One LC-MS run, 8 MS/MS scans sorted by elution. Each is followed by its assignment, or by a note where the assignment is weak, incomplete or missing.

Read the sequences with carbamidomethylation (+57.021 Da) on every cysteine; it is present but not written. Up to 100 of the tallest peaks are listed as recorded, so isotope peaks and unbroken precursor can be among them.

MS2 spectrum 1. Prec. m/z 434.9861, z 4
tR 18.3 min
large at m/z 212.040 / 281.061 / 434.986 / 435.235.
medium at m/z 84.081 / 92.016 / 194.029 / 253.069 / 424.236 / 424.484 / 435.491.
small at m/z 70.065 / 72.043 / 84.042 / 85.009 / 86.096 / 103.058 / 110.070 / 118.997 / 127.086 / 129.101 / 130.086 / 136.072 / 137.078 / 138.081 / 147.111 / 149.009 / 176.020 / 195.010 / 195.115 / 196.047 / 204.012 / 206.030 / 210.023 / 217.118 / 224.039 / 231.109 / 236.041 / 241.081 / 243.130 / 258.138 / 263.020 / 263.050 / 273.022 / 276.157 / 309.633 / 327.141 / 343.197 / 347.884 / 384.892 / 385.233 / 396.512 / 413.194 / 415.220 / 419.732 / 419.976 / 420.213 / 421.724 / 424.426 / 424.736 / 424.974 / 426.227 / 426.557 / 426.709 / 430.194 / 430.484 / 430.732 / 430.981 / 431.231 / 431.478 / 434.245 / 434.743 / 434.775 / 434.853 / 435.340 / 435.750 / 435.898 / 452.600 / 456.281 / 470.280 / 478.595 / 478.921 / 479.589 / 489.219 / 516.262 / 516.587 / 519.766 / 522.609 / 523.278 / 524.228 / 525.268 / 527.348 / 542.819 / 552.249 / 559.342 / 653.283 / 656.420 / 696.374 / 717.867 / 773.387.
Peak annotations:
70.065,immonium P
84.081,immonium K-NH3
86.096,immonium L/I
110.070,immonium H
129.101,y1-H2O
130.086,y1-NH3
147.111,y1
276.157,y2
327.141,b5²⁺
430.484,precursor-H2O⁴⁺
430.732,precursor-NH3⁴⁺
430.981,precursor-NH3⁴⁺ M+1
431.231,precursor-NH3⁴⁺ M+2
431.478,precursor-NH3⁴⁺ M+3
434.986,precursor⁴⁺
435.235,precursor⁴⁺ M+1
542.819,y9²⁺
559.342,y5
653.283,b5
Plausible peptides: {"HKEEEEKK[Carbamyl]PGLLEK": "very low, 20%", "HKEEEEK[Carbamyl]KPGLLEK": "very low, 20%"}
The peaks do not settle the modification site.
Precursor neutral mass: 1735.915 Da

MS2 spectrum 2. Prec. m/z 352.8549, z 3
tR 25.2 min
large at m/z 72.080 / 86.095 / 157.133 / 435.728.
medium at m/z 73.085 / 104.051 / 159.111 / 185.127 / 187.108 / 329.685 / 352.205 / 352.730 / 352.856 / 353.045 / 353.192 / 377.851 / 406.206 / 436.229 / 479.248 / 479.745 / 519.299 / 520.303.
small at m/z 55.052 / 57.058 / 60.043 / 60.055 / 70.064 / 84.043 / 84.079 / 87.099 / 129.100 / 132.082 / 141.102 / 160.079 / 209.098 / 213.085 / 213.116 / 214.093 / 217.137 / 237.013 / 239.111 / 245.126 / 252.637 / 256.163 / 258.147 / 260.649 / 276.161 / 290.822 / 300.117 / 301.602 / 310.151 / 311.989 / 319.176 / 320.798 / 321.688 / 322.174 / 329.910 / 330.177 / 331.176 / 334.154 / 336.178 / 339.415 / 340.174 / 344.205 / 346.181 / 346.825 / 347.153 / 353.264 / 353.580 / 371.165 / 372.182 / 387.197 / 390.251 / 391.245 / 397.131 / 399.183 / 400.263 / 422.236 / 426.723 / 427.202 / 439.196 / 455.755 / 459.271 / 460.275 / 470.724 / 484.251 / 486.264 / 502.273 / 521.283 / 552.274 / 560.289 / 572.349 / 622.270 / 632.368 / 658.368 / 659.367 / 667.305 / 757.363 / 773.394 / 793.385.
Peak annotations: none made
Plausible peptides: no reliable match
Precursor neutral mass: 1055.543 Da

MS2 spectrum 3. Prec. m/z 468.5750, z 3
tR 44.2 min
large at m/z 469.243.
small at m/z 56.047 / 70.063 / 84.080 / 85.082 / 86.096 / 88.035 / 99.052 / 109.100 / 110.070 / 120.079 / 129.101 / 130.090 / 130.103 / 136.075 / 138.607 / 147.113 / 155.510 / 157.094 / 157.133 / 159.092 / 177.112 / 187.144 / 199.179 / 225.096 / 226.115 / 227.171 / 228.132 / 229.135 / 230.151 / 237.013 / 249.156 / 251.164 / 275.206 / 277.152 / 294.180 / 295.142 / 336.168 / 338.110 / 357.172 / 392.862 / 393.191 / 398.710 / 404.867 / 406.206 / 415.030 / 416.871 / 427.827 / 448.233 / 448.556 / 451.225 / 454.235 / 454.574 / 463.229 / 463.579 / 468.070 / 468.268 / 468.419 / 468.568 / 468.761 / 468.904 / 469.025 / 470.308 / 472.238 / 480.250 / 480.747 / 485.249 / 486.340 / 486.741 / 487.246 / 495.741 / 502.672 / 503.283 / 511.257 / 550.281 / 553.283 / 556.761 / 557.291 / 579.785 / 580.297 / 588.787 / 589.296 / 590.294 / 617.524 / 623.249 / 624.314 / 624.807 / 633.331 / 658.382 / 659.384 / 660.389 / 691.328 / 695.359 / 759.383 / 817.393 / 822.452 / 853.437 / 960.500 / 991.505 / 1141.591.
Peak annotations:
84.080,immonium K-NH3
86.096,immonium L/I
110.070,immonium H
120.079,immonium F
129.101,a1
130.103,a1 M+1
147.113,y1
157.094,b1
159.092,immonium W
225.096,internal-HS
228.132,b2
229.135,b2 M+1
275.206,y2
392.862,y10³⁺
468.568,precursor³⁺
468.904,precursor³⁺ M+1
486.741,y9-H2O²⁺
487.246,y9-H2O²⁺ M+1
579.785,y10-H2O²⁺
588.787,y10²⁺
624.314,y11²⁺
691.328,b6-H2O
695.359,y6
853.437,y8
Plausible peptides: {"[Carbamyl]-LAWHSAGTFDKK": "fairly high, 85%"}
Explained intensity: 33%; Precursor neutral mass: 1402.703 Da; Residues whose order the peaks leave open: W3-H4, S5-A6, G7-D10

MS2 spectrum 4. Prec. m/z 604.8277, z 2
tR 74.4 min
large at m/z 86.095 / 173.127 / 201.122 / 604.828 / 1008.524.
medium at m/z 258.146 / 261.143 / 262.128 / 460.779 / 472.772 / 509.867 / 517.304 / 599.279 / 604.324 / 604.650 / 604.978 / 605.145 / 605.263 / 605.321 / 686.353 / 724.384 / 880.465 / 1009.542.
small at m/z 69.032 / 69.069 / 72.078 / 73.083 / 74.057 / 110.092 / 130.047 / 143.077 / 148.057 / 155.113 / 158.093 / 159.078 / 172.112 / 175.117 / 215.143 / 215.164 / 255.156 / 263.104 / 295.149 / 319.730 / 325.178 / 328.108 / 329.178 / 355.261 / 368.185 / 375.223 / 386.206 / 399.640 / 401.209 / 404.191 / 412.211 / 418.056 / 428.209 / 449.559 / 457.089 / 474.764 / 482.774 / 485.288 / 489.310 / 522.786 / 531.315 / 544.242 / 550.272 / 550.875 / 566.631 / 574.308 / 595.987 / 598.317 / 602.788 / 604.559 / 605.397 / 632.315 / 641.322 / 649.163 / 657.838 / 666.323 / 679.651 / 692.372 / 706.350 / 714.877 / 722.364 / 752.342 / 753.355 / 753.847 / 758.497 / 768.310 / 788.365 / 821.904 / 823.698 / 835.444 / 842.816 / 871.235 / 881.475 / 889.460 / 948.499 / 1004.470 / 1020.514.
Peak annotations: none made
Plausible peptides: no confident match
Precursor neutral mass: 1207.641 Da

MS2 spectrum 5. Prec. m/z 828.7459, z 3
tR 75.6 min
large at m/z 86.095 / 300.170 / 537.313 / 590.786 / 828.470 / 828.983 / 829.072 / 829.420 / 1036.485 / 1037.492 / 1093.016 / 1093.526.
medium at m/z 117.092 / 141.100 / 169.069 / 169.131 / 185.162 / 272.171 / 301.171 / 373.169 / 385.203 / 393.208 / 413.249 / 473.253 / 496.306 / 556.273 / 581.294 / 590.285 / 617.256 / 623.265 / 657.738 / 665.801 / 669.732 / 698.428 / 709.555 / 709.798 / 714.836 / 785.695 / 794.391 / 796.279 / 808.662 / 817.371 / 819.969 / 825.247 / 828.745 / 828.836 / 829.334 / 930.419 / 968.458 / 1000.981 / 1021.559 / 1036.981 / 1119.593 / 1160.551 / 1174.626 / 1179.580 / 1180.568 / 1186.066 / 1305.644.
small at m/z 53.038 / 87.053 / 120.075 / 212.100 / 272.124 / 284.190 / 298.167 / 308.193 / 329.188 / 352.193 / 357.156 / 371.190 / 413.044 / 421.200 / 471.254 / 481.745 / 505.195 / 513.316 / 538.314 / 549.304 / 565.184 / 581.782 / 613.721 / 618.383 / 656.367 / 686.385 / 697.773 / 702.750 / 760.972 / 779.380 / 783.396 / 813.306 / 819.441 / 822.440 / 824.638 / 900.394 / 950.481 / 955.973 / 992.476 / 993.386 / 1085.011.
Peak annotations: none made
Plausible peptides: none found
Precursor neutral mass: 2483.216 Da

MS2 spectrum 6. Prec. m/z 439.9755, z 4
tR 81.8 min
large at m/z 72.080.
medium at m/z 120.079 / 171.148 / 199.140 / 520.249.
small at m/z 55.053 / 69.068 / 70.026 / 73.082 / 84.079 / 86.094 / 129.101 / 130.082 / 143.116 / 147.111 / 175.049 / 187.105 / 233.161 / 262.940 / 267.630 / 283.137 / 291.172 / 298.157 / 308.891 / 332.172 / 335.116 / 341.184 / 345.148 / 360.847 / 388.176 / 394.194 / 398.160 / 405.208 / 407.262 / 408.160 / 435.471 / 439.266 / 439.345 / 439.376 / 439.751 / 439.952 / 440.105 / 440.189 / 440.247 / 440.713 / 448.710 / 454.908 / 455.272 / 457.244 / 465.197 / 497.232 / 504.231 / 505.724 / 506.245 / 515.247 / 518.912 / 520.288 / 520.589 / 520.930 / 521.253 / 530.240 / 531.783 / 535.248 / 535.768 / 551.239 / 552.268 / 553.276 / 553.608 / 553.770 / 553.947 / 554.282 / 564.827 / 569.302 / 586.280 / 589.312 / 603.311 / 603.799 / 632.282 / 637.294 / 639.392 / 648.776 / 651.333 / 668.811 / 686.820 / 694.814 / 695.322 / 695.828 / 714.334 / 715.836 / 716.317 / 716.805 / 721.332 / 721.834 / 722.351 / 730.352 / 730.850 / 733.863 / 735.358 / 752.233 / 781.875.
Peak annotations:
72.080,immonium V
84.079,immonium K-NH3
86.094,immonium L/I
120.079,immonium F
129.101,y1-H2O
130.082,y1-NH3
147.111,y1
171.148,a2
187.105,y2-NH3
199.140,b2
267.630,y5-H2O²⁺
291.172,y3
388.176,y4-NH3
405.208,y4
435.471,precursor-H2O⁴⁺
530.240,y9²⁺
535.248,y5-NH3
552.268,y5
637.294,y11²⁺
651.333,y6
694.814,y12²⁺
721.332,y13-H2O²⁺
721.834,y13-NH3²⁺
730.352,y13²⁺
730.850,y13²⁺ M+1
Plausible peptides: {"VVVADTLQEIVFNSGK, carrying a calcium ion in place of two protons (+37.947 Da) at an undetermined site": "fairly high, 90%"}
Precursor neutral mass: 1755.873 Da

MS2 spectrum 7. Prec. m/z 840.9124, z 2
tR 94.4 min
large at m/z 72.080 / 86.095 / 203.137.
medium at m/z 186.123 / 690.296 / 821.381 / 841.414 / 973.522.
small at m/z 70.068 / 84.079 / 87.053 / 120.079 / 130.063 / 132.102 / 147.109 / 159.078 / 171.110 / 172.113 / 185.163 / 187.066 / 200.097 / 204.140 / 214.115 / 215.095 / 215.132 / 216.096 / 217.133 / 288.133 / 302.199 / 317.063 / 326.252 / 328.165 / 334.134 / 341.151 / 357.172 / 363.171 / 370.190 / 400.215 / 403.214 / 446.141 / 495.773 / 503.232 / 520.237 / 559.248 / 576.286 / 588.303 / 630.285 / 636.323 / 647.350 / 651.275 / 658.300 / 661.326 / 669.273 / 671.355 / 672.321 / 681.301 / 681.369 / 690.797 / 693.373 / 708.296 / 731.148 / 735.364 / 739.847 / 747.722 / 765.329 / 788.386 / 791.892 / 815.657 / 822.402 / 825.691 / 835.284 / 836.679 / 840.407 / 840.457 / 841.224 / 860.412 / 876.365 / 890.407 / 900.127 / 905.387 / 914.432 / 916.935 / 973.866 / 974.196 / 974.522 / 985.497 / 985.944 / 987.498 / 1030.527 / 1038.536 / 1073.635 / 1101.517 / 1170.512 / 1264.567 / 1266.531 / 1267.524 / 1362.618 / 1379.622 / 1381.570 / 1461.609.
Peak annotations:
72.080,immonium V
86.095,immonium L/I
120.079,immonium F
132.102,y1
203.137,y2
204.140,y2 M+1
357.172,internal-QDI
520.237,b5
651.275,b6
690.296,b7-H2O
708.296,b7
821.381,b8
890.407,b9-H2O
973.522,y9
974.522,y9 M+1
1030.527,y10
1266.531,b12
1267.524,b12 M+1
1379.622,b13
Plausible peptides: {"DVFGTMGLSDQDIVAL": "high, 99%"}
Explained intensity: 40%; Precursor neutral mass: 1679.810 Da; Residues whose order the peaks leave open: D1-T5, S9-D12

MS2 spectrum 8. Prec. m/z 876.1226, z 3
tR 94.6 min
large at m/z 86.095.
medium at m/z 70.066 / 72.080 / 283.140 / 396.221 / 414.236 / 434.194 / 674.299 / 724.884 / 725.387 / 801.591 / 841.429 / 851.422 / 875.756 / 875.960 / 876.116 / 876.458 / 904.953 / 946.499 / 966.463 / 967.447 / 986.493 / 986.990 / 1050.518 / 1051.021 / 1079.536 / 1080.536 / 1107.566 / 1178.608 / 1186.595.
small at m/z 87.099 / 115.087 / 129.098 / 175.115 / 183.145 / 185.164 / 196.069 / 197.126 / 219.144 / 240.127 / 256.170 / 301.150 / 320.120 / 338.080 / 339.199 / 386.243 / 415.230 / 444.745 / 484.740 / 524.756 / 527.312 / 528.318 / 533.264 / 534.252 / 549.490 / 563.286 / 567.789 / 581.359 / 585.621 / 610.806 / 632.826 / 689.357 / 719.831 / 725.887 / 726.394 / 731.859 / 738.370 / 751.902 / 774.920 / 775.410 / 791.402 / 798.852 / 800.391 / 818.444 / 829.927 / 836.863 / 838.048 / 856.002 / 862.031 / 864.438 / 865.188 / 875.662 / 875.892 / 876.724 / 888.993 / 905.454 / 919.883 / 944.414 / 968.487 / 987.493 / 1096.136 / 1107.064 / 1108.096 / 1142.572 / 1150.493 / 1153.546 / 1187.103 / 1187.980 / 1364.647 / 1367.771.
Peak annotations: none made
Plausible peptides: not identified
Precursor neutral mass: 2625.346 Da

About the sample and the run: Material from Morus alba was analysed. Morus alba cell suspension cultures were elicited with methyl-beta-cyclodextrin plus methyl jasmonate to study stilbene biosynthesis. Elicited and control cultures were sampled over a time course, and label-free proteomics was run at 24, 48 and 72 hours alongside RNA-seq used to reannotate the genome. For digestion, trypsin was used. The mass spectrometer used was 6550 iFunnel Q-TOF LC/MS, with CID as the fragmentation method.